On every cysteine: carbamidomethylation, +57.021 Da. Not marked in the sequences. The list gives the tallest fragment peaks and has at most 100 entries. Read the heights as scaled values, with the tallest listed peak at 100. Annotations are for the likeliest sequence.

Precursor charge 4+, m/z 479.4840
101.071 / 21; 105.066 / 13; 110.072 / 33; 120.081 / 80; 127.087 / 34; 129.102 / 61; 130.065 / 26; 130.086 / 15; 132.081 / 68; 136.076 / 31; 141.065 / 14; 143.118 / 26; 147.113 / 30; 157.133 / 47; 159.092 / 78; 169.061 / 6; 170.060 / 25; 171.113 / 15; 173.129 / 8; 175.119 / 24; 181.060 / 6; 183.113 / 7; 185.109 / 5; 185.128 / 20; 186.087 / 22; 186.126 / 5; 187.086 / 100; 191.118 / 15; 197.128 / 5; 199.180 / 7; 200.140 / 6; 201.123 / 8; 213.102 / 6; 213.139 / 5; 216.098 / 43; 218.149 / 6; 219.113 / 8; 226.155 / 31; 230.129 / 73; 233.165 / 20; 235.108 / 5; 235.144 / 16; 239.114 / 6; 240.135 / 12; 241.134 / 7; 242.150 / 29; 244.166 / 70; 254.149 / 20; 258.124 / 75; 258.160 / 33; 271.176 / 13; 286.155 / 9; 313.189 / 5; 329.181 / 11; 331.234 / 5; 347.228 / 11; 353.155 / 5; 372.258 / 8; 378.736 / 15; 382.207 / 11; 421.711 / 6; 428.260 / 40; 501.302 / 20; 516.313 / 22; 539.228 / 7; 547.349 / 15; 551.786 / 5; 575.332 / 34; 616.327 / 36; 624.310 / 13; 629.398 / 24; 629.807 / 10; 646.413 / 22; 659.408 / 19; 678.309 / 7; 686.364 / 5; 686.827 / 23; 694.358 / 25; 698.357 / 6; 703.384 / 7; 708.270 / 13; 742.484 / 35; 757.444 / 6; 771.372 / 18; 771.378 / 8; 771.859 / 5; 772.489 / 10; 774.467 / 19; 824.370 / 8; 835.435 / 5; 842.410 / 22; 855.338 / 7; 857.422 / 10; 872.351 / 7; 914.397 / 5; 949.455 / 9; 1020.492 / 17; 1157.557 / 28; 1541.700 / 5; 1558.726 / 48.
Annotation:
y1 147.113
y2 244.166
y3 372.258
y4 501.302
y5 616.327
y8 949.455
y9 1020.492
y10 1157.557
y11^2 629.807
y12^2 686.827
y13 1558.726
b2 258.124
y1-H2O 129.102
y1-NH3 130.086
y2-H2O 226.155
y4-H2O^2 242.150
y12-NH3^2 678.309
y13-NH3 1541.700
a2 230.129
internal NTH 353.155
H immonium 110.072
F immonium 120.081
W immonium 159.092
Sequences that fit:
#1 AWVWNTHADFADEKPK (confidence 99%)
Chemical formula: C89H123N23O25
Monoisotopic mass: 1913.9060 Da
Intensity explained: 38%
Bonds covered: 12 of 15
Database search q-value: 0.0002
Order not shown by the fragments: A1-W2, D9-A11

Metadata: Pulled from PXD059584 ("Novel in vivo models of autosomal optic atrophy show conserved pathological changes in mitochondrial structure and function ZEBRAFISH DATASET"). Material from Danio rerio was analysed. Sample details: material: larval heads. Proteins were digested with trypsin. MS/MS acquired on Q Exactive. Note that fragments of known charge are reported as if singly charged.